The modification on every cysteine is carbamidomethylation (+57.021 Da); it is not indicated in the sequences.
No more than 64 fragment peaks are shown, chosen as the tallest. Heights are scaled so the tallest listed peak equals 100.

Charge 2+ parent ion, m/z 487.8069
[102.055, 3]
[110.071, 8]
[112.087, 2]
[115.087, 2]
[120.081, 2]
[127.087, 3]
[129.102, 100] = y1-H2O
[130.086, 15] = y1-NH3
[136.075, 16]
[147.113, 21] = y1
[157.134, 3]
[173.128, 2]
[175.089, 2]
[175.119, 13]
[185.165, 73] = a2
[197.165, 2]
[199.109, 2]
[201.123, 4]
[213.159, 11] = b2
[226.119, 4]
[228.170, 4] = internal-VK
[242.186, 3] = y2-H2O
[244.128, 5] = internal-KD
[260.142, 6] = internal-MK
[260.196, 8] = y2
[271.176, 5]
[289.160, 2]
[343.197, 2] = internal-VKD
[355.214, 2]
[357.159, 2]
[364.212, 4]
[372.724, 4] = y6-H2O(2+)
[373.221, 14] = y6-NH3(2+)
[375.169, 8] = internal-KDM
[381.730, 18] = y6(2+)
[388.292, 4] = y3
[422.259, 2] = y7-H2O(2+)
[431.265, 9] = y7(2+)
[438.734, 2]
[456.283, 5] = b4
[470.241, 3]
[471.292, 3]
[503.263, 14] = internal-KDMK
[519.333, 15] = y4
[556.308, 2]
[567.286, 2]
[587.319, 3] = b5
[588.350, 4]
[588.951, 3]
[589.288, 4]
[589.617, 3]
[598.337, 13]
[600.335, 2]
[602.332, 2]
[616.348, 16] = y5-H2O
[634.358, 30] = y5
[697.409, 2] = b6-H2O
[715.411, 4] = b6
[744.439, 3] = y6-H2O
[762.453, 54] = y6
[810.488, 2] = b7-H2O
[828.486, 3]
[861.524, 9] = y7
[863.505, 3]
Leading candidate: LVKDMKIK
Estimated confidence: secure
Theoretical neutral mass: 973.5994 Da
Mass error: -0.2 ppm
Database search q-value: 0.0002
Precursor neutral mass: 973.599 Da
Residues whose order the peaks leave open: none

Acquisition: Species sampled: Homo sapiens. Enzyme used for proteolysis: trypsin. Precursors were fragmented using HCD; instrument: Orbitrap Exploris 240.